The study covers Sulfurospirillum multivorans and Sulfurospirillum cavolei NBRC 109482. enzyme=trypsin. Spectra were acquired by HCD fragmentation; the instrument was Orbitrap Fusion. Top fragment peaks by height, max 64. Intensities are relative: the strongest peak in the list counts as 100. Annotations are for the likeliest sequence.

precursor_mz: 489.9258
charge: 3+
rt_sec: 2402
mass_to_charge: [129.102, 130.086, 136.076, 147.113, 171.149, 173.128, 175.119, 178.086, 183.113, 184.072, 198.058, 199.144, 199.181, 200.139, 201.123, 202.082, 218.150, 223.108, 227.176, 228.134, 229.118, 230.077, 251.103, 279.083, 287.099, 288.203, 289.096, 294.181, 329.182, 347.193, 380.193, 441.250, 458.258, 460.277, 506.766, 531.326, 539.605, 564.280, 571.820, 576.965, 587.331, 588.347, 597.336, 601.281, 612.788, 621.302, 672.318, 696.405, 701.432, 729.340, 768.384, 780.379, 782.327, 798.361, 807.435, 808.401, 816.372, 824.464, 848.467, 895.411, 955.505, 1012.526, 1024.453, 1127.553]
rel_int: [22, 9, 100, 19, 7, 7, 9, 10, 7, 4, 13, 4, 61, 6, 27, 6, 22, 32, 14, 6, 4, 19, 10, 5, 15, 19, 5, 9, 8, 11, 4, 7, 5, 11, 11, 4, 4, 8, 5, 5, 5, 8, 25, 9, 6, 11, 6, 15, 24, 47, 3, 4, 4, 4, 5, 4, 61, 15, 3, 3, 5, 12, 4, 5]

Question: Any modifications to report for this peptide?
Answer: The answer is no.

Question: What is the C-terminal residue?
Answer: Lysine [K].

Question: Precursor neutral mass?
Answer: The calculation (m/z − 1.00728) × 3 returns 1466.756 Da.

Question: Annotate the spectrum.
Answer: y(1) = 147.113 | y(2) = 218.150 | y(3) = 347.193 | y(4) = 460.277 | y(5) = 597.336 | y(6) = 696.405 | y(7) = 824.464 | y(8) = 955.505 | y(9) = 1012.526 | y(9)(2+) = 506.766 | y(10) = 1127.553 | y(10)(2+) = 564.280 | y(11)(2+) = 621.302 | b(2) = 227.176 | y(1)-H2O = 129.102 | y(1)-NH3 = 130.086 | y(2)-H2O = 200.139 | y(2)-NH3 = 201.123 | y(3)-H2O = 329.182 | y(7)-NH3 = 807.435 | y(11)-NH3(2+) = 612.788 | a(2) = 199.181 | internal NDG = 287.099 | internal HIE = 380.193

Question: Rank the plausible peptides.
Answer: {"LLNDGMQVHIEAK": 0.99}

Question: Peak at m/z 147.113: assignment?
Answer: m/z 147.113 is assigned as y(1), that is, the last residue (K), charge 1+.

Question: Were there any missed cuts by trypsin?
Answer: Missed cleavages: none.